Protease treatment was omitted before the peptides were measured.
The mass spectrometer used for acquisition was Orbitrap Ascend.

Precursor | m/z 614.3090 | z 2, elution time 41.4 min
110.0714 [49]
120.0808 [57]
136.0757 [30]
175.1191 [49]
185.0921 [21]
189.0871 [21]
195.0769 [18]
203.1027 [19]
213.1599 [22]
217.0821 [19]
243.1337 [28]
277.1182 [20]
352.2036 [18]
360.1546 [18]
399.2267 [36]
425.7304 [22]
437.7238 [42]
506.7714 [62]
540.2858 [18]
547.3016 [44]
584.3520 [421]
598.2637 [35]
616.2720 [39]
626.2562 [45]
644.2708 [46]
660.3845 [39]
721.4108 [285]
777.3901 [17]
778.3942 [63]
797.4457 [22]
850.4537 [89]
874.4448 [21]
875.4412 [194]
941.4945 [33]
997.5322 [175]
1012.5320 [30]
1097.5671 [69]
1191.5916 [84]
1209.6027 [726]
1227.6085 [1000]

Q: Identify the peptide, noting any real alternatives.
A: ETFEHPNVVR [confident, 99%]

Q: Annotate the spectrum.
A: 110.0714 is immonium H | 120.0808 is immonium F | 175.1191 is y1 | 203.1027 is a2 | 360.1546 is b3-H2O | 425.7304 is y7++ | 584.3520 is y5 | 616.2720 is a5 | 626.2562 is b5-H2O | 644.2708 is b5 | 721.4108 is y6 | 850.4537 is y7 | 1227.6085 is p

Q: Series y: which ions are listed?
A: y1, y5, y6 and y7.